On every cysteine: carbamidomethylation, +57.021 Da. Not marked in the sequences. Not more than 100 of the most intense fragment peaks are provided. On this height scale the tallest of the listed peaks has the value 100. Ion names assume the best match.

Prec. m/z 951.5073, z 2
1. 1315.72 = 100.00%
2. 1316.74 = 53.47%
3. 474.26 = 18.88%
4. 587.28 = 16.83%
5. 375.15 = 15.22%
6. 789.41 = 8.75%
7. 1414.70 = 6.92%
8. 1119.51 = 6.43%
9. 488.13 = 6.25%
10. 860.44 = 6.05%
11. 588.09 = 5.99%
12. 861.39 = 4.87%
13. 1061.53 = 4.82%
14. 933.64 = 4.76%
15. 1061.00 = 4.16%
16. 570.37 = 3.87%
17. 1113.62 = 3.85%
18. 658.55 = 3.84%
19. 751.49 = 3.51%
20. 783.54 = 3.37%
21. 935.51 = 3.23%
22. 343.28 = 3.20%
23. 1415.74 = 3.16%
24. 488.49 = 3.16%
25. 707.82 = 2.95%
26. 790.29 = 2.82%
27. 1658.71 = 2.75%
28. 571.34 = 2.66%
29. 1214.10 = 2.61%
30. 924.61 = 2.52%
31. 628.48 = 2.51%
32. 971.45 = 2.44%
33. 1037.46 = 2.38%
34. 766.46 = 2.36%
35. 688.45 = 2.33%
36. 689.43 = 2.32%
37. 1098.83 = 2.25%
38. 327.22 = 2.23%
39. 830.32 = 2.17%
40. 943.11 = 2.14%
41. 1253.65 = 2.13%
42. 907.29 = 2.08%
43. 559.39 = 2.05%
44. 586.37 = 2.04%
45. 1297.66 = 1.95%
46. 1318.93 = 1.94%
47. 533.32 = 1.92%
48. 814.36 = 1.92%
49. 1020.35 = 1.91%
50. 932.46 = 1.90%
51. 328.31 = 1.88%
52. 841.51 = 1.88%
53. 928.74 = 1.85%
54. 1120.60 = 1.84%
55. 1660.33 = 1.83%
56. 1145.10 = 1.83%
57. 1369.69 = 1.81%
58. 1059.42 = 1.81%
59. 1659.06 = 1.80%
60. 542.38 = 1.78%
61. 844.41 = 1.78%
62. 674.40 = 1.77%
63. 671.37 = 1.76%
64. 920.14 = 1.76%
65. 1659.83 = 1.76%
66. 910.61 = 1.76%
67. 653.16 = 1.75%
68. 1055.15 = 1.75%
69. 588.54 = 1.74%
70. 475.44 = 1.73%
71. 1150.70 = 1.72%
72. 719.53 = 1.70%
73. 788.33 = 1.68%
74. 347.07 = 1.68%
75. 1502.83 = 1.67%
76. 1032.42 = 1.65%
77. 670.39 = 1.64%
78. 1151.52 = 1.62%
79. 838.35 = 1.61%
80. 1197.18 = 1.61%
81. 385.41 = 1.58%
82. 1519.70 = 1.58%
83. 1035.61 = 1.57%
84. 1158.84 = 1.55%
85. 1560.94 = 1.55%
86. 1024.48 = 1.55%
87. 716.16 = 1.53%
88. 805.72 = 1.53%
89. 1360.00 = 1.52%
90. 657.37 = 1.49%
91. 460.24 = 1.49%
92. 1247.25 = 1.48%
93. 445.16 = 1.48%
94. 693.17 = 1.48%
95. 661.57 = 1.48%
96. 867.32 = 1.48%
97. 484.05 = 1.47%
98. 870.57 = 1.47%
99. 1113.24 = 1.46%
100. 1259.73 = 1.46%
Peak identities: 789.41 y7, 860.44 y8 +A, 1119.51 y11 +STA, 1315.72 y13 +PV, 658.55 y13²⁺, 1414.70 y14 +V, 707.82 y14²⁺, 488.13 b4, 587.28 b5 +V, 783.54 b7 +PV, 971.45 b9 +ST, 1113.62 b11 +AA, 1658.71 b16, 570.37 b5-NH3, 766.46 b7-NH3, 1253.65 b13-H2O, 559.39 a5, 375.15 y3 or b3, 588.09 b5+i, 790.29 y7+i, 1120.60 y11+i, 1316.74 y13+i, 1415.74 y14+i
Suggested sequence: INFIVPVSTAASAQQMPK, probability 99%
Modifications: none | Theoretical neutral mass: 1901.0081 Da | Error: -4.2 ppm | Share of listed intensity explained: 60% | Bond coverage: 7 of 17 | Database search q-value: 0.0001 | Species: Prymnesium parvum | Measured neutral mass: 1901.000 Da | Stretches of unproven order: I1-I4, P6-V7, S8-T9, S12-M16, P17-K18

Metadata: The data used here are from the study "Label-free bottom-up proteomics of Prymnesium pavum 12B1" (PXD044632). organism=Prymnesium parvum. The protease here was trypsin. Mass spectrometer Orbitrap Fusion, fragmentation CID. The fragment scans are low resolution (about ±0.5 m/z).